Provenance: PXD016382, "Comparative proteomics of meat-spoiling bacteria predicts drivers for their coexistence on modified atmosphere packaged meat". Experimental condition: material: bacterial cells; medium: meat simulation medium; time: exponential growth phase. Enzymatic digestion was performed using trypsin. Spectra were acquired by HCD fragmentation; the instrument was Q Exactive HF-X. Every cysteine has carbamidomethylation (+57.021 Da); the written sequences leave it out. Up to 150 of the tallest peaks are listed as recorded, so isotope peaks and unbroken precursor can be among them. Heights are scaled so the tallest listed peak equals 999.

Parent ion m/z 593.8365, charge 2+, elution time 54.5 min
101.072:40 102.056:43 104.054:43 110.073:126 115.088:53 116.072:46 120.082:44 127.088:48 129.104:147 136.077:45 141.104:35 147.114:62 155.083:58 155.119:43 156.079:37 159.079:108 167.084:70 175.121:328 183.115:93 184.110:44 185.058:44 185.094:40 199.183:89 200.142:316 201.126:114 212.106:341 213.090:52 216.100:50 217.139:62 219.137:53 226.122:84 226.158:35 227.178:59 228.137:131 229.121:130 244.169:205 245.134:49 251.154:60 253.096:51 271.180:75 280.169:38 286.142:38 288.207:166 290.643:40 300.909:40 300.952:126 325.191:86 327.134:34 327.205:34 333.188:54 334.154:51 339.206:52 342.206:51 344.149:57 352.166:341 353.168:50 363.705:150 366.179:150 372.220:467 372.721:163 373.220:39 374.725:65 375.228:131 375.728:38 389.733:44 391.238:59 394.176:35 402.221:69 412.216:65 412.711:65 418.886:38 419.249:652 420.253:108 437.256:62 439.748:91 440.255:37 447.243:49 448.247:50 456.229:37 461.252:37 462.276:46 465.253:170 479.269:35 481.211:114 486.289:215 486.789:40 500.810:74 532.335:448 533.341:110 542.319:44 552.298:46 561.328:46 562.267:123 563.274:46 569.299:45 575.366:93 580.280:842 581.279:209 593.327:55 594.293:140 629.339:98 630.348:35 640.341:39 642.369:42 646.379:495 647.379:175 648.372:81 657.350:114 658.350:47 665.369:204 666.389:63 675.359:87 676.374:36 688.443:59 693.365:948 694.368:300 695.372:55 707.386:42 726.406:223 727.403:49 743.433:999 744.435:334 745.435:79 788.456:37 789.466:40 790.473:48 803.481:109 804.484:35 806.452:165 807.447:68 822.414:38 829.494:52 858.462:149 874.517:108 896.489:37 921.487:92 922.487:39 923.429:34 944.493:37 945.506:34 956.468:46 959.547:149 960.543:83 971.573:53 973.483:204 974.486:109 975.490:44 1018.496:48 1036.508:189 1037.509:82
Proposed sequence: TGGPADILAFPK
ID confidence: good
Modified residues: none; Calculated monoisotopic mass: 1185.6394 Da; Mass error: +16.1 ppm; Share of listed intensity explained: 10%; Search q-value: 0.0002; Protein match: UDP-N-acetylenolpyruvoylglucosamine reductase (murB, A0AAW9K6B5); Organism: Carnobacterium maltaromaticum; Precursor neutral mass: 1185.658 Da
Annotated peaks: 120.082 imm F, 129.104 y1-H2O, 147.114 y1, 159.079 b2, 216.100 b3, 226.158 y2-H2O, 244.169 y2, 366.179 b5-H2O, 391.238 y3, 462.276 y4, 481.211 b6-H2O, 486.289 y9^2, 486.789 y9^2 isotope, 575.366 y5, 688.443 y6, 707.386 b8-H2O, 803.481 y7, 804.484 y7 isotope, 874.517 y8, 971.573 y9